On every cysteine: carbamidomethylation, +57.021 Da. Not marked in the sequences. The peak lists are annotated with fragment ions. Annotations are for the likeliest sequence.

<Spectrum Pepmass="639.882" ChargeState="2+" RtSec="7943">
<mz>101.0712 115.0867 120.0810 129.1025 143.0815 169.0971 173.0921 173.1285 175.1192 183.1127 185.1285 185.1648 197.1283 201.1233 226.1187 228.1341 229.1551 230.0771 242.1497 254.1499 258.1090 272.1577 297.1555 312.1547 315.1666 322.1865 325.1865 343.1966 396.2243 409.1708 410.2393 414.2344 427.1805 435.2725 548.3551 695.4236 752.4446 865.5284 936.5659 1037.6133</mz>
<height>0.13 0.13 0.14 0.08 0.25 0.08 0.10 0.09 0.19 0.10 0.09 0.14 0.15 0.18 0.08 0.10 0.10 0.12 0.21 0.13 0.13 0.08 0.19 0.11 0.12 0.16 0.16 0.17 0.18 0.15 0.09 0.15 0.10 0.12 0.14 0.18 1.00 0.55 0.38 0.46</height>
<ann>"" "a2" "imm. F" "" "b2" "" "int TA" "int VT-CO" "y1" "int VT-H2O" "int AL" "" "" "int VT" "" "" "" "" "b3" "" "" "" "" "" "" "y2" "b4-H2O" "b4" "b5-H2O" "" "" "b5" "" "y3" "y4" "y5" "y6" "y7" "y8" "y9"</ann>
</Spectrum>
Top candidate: AAVTALGFILFR [0.99]
Modified residues: none | Elemental formula: C62H99N15O14 | Calculated monoisotopic mass: 1277.7496 Da | Bond coverage: 10 of 11 | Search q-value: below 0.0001 | Neutral mass: 1277.749 Da | Stretches of unproven order: none

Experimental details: The specimen is from Nematostella vectensis. Proteins were cut into peptides with trypsin. MS instrument: Q Exactive | fragmentation: HCD.